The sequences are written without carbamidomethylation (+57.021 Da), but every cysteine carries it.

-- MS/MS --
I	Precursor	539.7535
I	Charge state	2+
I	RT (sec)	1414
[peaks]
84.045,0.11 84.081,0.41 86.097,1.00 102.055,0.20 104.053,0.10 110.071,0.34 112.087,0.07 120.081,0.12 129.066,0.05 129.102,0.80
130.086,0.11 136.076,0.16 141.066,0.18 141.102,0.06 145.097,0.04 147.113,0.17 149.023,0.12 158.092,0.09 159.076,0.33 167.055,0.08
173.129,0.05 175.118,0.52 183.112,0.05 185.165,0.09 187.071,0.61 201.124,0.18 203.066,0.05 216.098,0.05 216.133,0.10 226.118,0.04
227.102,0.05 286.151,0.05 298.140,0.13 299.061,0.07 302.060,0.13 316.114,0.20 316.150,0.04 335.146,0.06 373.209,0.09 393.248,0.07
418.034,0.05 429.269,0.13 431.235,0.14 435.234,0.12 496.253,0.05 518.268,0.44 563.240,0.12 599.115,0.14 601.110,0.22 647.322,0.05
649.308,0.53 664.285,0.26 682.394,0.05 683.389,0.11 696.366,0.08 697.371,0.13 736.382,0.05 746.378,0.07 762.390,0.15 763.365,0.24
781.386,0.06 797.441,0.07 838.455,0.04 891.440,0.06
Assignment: DSIVTGSEDR (prob. 90%)
Modified residues: none
Calculated mass: 1077.4938 Da
Intensity explained: 24%
Cleavages seen: 5 of 9
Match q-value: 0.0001
From protein: Putative wd-repeat protein (A0A3Q0KGU6)
Protein's organism: Schistosoma mansoni
Stretches of unproven order: D1-S2, G6-D9
Fragment ions: imm. E-18 84.045, imm. L/I 86.097, imm. E 102.055, imm. R-17 112.087, y1-17 158.092, y1 175.118, b2 203.066, b3-18 298.140, b3 316.150, y5 563.240, y6 664.285
Another precursor seems to contribute: GEEIMSGAQR [z=2] - b2 187.071, b3 316.114, y4 431.235, y5 518.268, y6 649.308, y7 762.390

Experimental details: Origin (species): Schistosoma mansoni. Protease for the digest: trypsin.